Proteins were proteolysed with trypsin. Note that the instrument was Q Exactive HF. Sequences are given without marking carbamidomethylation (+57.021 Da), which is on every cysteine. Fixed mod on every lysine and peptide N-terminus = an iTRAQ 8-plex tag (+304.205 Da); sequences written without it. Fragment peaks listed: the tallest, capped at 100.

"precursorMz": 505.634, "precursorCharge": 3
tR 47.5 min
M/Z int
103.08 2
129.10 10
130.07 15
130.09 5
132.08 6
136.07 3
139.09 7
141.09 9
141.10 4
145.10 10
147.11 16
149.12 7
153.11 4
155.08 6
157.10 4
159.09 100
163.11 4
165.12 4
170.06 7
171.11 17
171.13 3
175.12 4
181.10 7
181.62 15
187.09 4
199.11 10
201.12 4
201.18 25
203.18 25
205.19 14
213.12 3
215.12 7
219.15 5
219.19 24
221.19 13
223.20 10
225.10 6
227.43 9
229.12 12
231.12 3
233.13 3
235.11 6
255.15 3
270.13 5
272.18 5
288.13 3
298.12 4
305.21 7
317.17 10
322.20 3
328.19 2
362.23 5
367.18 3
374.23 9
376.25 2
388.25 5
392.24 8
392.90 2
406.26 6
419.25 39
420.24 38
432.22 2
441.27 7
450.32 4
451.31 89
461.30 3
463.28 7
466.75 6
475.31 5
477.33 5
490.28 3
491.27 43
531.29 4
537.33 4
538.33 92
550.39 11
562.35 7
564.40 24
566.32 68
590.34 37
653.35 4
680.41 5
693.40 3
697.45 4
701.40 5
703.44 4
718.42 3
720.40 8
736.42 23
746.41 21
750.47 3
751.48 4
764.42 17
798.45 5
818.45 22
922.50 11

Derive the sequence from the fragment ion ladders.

The precursor is at m/z 505.634, its charge is 3+, and its neutral mass is 1513.880 Da.

y ions, from the C-terminus, starting at water plus a proton (19.018):
y1 451.31: +432.29 = K(+304.21)
y2 550.39: +99.08 = V
y3 697.45: +147.06 = F
Gap between the last y ion and the whole peptide (MH+): 817.44 = an unread stretch

b series, read from the N-terminus, starting from a proton (1.007):
b1 420.24: +419.23 = D with the terminal +304.21
b2 491.27: +71.03 = A
b3 590.34: +99.07 = V
b5 818.45: +228.11 = possibly D + L/I, or E + V, or M + P
Remaining mass between the last b ion and MH+ - H2O: 678.43 = an unread stretch

That gives DAV[gap 228.11]FVK; these steps do not settle the rest.

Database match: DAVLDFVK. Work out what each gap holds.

The gap of 228.11 is LD, calculated 228.111.
The whole peptide comes to 1513.897 Da, against 1513.880 measured.

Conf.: 99%
Labelled peaks: 305.21: whole tag | 392.24: a1 | 420.24: b1 | 451.31: y1 | 463.28: y5++ | 491.27: b2 | 550.39: y2 | 562.35: a3 | 590.34: b3 | 697.45: y3 | 818.45: b5